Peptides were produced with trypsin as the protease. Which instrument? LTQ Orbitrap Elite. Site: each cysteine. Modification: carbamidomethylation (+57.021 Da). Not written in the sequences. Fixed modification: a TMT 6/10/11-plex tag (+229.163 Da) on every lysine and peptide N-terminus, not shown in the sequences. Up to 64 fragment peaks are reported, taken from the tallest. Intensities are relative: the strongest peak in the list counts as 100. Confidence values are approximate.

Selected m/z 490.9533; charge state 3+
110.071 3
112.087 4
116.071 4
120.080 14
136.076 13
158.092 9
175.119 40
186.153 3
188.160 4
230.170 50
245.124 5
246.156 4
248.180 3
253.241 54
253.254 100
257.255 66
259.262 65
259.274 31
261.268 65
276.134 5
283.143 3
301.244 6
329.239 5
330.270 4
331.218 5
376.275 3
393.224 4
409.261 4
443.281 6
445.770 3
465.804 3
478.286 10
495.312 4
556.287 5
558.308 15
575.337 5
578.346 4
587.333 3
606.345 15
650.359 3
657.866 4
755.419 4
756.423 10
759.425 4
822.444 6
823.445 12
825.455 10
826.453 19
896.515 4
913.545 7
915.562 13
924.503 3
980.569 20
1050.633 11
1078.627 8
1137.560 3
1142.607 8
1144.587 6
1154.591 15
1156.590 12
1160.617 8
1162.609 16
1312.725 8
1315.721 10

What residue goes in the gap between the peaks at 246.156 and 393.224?
Observed 147.068, residue mass 147.068, matched to phenylalanine (F).

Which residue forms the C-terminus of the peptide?
Arginine [R].

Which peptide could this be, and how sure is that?
VNDKYFAR [99%]

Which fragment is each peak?
175.119 y1 | 246.156 y2 | 393.224 y3 | 556.287 y4 | 913.545 y5 | 1142.607 y7 | 329.239 b1 | 443.281 b2 | 558.308 b3 | 915.562 b4 | 1078.627 b5 | 158.092 y1-NH3 | 896.515 y5-NH3 | 301.244 a1 | 1050.633 a5 | 112.087 R-NH3 immonium | 120.080 F immonium | 136.076 Y immonium | 230.170 cleaved tag

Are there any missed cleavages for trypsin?
1, located after K4.

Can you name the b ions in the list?
b1, b2, b3, b4 and b5.